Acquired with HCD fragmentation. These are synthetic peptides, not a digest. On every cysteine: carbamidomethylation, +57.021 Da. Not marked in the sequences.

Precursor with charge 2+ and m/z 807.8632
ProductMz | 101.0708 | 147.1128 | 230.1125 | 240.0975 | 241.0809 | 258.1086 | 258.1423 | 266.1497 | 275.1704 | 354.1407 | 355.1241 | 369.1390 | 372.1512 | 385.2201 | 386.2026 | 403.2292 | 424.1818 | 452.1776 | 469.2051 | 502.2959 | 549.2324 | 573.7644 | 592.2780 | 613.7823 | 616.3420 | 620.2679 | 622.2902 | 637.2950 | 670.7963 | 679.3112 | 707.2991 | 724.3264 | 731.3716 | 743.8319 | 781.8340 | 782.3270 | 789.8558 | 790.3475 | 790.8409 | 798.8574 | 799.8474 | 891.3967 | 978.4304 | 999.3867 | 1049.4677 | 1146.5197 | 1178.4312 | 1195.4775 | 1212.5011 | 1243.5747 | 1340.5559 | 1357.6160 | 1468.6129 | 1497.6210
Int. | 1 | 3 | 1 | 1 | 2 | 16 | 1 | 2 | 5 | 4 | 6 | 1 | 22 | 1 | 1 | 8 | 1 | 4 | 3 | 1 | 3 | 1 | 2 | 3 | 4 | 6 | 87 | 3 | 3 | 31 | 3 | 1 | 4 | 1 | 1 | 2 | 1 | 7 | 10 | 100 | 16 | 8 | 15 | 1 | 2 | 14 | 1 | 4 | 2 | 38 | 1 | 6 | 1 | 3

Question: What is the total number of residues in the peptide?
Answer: 14 residues long.

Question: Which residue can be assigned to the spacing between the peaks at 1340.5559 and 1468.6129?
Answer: Gap: 128.0570 | Match: glutamine (Q) | Residue mass: 128.0586

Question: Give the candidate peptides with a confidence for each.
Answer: QENPPASCDNVQQK - confident

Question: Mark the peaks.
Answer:
147.1128	y1
275.1704	y2
403.2292	y3
502.2959	y4
616.3420	y5
731.3716	y6
891.3967	y7
978.4304	y8
1049.4677	y9
1146.5197	y10
573.7644	y10(2+)
1243.5747	y11
622.2902	y11(2+)
1357.6160	y12
679.3112	y12(2+)
743.8319	y13(2+)
258.1086	b2
372.1512	b3
469.2051	b4
637.2950	b6
724.3264	b7
999.3867	b9
1212.5011	b11
1340.5559	b12
1468.6129	b13
258.1423	y2-NH3
385.2201	y3-H2O
386.2026	y3-NH3
613.7823	y11-NH3(2+)
670.7963	y12-NH3(2+)
240.0975	b2-H2O
241.0809	b2-NH3
354.1407	b3-H2O
355.1241	b3-NH3
452.1776	b4-NH3
549.2324	b5-NH3
620.2679	b6-NH3
707.2991	b7-NH3
1195.4775	b11-NH3
101.0708	a1
230.1125	a2
798.8574	parent-H2O(2+)
266.1497	PPA internal

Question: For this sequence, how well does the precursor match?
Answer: Theoretical m/z 807.8625; mass error +0.9 ppm.

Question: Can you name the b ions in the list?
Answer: b2, b3, b4, b6, b7, b9, b11, b12 and b13.